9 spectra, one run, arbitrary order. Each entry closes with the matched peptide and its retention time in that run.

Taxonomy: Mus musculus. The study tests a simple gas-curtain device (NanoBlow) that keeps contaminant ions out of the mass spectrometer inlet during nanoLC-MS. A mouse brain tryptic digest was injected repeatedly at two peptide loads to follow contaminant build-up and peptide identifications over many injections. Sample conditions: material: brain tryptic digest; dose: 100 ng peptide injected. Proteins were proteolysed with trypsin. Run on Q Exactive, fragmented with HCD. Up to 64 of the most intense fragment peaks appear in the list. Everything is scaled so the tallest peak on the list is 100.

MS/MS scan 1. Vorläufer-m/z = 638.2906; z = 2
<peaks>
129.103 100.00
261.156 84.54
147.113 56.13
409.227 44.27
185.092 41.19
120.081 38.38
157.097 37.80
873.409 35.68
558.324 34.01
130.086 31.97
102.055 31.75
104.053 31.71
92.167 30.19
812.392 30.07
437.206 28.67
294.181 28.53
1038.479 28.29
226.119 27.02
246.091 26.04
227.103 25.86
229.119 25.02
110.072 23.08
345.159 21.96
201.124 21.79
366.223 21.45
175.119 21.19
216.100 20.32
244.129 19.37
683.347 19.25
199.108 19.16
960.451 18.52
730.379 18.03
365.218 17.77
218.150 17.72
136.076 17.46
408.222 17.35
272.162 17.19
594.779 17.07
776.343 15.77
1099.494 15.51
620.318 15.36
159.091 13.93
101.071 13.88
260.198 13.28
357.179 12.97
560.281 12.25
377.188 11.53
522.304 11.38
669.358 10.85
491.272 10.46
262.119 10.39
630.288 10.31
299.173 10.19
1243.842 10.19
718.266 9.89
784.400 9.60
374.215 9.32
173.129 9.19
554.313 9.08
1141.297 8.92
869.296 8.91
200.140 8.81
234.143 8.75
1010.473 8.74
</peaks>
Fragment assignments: Imm-Q at 101.071, Imm-M at 104.053, y1-18 at 129.103, y1-17 at 130.086, y1 at 147.113, a2 at 157.097, b2 at 185.092, y2-17 at 244.129, y2 at 261.156, y5 at 558.324, y10(2+) at 594.779, y6-17 at 669.358, b6 at 718.266, y8 at 960.451
Candidate: SPMC(cam)NQPSINK (good)
Eluted at 25.5 min

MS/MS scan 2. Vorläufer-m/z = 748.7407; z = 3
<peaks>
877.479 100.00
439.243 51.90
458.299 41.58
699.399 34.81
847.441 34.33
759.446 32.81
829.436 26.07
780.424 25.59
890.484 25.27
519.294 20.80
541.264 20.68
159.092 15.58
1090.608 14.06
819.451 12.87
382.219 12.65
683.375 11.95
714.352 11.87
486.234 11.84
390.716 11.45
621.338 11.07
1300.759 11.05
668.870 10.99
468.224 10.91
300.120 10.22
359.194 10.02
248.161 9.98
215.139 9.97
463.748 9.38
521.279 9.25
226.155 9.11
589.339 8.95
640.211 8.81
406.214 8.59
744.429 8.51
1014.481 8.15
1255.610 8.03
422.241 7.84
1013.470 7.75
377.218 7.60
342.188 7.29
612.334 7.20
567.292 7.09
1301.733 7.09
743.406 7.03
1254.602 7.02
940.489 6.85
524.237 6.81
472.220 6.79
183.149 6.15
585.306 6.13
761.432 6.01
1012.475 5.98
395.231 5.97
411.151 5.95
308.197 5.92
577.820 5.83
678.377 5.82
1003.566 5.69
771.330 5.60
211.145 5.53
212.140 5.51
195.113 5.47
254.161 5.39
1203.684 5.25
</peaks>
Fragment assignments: y2 at 248.161, int PPL at 308.197, int LMP at 342.188, b4 at 382.219, int SPPL at 395.231, y4 at 458.299, b10-18(2+) at 463.748, b11(2+) at 521.279, b12(2+) at 577.820, y5 at 589.339, b13-18(2+) at 612.334, b13(2+) at 621.338, b14-18(2+) at 668.870, y13(2+) at 699.399, b15(2+) at 743.406, y7 at 759.446, b17-18(2+) at 819.451, b9-18 at 829.436, b9 at 847.441, y8 at 890.484, y9 at 1003.566, y10 at 1090.608, y11 at 1203.684
Candidate: GAPRPPPSSPPLSIMGLMPLTK (good)
Likely interfering peptide: EIWGVEPSDLQIPPPNLPKD [z=3] - y3 at 359.194, b4 at 486.234, b5 at 585.306, y6 at 683.375, y7 at 780.424, y8 at 877.479, b11 at 1254.602
Eluted at 93.4 min

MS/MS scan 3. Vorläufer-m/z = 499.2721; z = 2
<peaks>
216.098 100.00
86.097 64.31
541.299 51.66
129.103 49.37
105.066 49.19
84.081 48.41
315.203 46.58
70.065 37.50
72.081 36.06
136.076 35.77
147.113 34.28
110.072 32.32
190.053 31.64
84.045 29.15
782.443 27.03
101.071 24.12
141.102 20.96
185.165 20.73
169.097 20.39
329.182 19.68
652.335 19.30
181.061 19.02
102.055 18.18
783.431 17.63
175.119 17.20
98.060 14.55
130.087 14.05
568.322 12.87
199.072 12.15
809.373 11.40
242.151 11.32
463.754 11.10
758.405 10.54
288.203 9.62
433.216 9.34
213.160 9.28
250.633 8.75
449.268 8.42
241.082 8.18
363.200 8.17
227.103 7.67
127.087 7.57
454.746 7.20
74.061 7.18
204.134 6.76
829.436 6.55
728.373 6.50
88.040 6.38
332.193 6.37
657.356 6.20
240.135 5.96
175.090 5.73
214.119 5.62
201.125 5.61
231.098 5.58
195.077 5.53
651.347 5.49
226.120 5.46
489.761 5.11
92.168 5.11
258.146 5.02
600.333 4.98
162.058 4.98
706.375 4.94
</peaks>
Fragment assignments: Imm-P at 70.065, Imm-E-18 at 84.045, Imm-K-17 at 84.081, Imm-L/I at 86.097, Imm-Q at 101.071, Imm-E at 102.055, y1-18 at 129.103, y1-17 at 130.087, y1 at 147.113, b2-17 at 199.072, y2-17 at 201.125, b2 at 216.098, y3 at 315.203, b3 at 329.182, y5 at 541.299, y6-18 at 651.347, y6-17 at 652.335, y7 at 782.443
Candidate: SQLQPEPAK (firm)
Eluted at 18.3 min

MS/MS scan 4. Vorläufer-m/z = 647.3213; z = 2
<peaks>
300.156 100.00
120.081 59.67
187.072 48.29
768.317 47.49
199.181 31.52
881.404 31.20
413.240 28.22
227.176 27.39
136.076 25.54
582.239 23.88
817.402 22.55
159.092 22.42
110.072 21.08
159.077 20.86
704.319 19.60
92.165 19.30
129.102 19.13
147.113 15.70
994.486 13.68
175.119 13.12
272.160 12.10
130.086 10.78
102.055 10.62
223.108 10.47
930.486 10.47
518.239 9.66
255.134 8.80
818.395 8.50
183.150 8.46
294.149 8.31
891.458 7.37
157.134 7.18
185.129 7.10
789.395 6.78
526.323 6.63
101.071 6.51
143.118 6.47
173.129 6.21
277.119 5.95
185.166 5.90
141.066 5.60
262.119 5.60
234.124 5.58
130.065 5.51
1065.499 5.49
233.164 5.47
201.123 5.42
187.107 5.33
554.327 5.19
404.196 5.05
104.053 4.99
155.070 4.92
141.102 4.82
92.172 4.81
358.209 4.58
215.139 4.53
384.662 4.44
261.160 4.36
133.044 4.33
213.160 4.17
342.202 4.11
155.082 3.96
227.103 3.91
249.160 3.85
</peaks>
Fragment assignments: Imm-Q at 101.071, Imm-M at 104.053, y1-18 at 129.102, y1-17 at 130.086, Imm-C(cam) at 133.044, y1 at 147.113, int AL-28 at 157.134, a2 at 159.077, Imm-W at 159.092, int AL at 185.129, b2 at 187.072, int LL-28 at 199.181, int LL at 227.176, a3 at 272.160, y2-17 at 277.119, y2 at 294.149, b3 at 300.156, y3-64 at 358.209, y5(2+) at 384.662, y3-18 at 404.196, b4 at 413.240, y4-64 at 518.239, b5 at 526.323, y4 at 582.239, y5-64 at 704.319, y5 at 768.317, y6-64 at 817.402, y6 at 881.404, y7-64 at 930.486, y7 at 994.486
Candidate: DALLLWC(cam)QM(ox)K (firm)
Eluted at 70.0 min

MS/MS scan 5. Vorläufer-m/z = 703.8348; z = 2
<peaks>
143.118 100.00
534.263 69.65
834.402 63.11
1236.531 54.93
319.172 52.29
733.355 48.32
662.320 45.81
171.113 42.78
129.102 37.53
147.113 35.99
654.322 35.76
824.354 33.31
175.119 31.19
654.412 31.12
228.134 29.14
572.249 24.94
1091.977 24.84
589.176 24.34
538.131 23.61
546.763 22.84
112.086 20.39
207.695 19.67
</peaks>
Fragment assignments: Imm-R-17 at 112.086, a2 at 143.118, b2 at 171.113, y1 at 175.119, b3 at 228.134, y3 at 319.172, y5 at 534.263, y6 at 662.320, y7 at 733.355, y8 at 834.402, y12 at 1236.531
Candidate: GIGSEETAQSQGSR (firm)
Eluted at 16.1 min

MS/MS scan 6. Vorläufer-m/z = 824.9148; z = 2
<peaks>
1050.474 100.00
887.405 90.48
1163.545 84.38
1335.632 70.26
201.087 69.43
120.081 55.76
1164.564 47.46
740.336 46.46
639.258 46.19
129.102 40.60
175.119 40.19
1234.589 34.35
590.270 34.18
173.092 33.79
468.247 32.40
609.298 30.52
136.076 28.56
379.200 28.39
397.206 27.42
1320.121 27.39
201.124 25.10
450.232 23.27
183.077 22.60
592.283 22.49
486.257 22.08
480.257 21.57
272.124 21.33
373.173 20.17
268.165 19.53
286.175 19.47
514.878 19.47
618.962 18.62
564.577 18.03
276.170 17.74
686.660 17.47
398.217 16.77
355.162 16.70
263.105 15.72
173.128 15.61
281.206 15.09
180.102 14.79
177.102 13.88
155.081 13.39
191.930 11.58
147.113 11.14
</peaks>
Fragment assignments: Imm-F at 120.081, Imm-Y at 136.076, a2 at 173.092, y1 at 175.119, b2-18 at 183.077, b2 at 201.087, a3 at 286.175, b4-18 at 397.206, b5-18 at 468.247, y4 at 480.257, b5 at 486.257, y5 at 609.298, y6 at 740.336, y7 at 887.405, y8 at 1050.474, y9 at 1163.545, y10 at 1234.589, y11 at 1335.632
Candidate: EAITALYFMESFAR (firm)
Eluted at 105.0 min

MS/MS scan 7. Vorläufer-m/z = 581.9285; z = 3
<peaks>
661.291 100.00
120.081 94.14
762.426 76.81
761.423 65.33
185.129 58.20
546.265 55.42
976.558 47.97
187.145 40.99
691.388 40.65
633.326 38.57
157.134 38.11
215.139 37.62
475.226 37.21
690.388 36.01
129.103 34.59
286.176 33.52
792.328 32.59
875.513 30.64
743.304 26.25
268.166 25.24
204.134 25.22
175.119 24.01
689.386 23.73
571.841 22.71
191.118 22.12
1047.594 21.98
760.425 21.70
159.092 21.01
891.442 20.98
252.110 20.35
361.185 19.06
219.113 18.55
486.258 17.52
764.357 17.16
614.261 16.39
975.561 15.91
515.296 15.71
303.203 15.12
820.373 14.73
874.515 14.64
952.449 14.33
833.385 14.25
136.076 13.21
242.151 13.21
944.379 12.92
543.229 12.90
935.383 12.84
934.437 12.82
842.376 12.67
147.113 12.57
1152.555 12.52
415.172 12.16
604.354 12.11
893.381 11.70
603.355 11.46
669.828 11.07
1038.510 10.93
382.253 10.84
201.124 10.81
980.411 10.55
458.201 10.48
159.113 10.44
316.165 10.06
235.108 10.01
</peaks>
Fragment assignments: Imm-F at 120.081, y1 at 175.119, y3 at 361.185, y4-17 at 458.201, y4 at 475.226, b4 at 486.258, y5 at 546.265, b5 at 633.326, y6 at 661.291, y7 at 792.328, b7-18 at 833.385, y8 at 893.381, b8-18 at 934.437, b8 at 952.449, y9 at 980.411
Candidate: KLEDFMSTMDANGER (firm)
Eluted at 55.4 min

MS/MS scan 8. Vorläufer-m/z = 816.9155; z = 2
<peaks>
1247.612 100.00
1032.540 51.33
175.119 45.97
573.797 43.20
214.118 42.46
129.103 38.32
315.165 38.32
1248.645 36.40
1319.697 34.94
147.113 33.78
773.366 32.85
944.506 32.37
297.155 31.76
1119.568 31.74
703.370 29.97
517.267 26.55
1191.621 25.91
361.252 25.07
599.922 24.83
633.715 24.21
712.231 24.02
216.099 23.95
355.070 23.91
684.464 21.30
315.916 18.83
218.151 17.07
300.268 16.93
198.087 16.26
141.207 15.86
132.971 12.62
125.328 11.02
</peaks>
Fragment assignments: y1-18 at 129.103, y1 at 147.113, int NT-18 at 198.087, b2 at 214.118, int NT at 216.099, y2 at 218.151, b3-18 at 297.155, b3 at 315.165, y5 at 517.267, y7 at 703.370, y10 at 1032.540, y11 at 1119.568, y13 at 1247.612
Candidate: VNTAGASDTLSVNGQAK (firm)
Eluted at 33.7 min

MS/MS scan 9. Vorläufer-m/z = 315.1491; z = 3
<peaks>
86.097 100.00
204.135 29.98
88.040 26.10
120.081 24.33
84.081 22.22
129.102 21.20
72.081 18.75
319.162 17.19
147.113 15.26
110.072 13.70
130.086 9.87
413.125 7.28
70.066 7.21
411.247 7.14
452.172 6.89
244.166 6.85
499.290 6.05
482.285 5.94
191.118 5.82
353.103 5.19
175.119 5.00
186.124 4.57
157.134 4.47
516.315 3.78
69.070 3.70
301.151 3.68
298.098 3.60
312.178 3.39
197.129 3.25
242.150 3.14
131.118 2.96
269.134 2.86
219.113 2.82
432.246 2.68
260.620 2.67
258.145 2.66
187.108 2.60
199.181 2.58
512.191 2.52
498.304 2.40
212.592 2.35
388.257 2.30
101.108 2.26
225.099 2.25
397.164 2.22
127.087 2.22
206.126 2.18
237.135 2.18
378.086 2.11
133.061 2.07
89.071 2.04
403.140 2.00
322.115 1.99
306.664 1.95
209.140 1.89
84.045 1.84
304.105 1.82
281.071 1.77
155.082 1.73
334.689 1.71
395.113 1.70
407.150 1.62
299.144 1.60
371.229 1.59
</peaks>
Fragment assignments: Imm-V at 72.081, Imm-K-17 at 84.081, Imm-L/I at 86.097, a1 at 88.040, Imm-K at 101.108, Imm-H at 110.072, y1-18 at 129.102, y1-17 at 130.086, y1 at 147.113, y2-18 at 186.124, y2-17 at 187.108, y2 at 204.135, int HV-28 at 209.140, int HV at 237.135, int C(cam)H at 298.098, y3-18 at 301.151, y3 at 319.162, y6(2+) at 334.689, b3-18 at 395.113, int C(cam)HV at 397.164, b3 at 413.125, y4 at 432.246, b4 at 512.191
Candidate: DC(cam)HVIDGK (firm)
Eluted at 13.8 min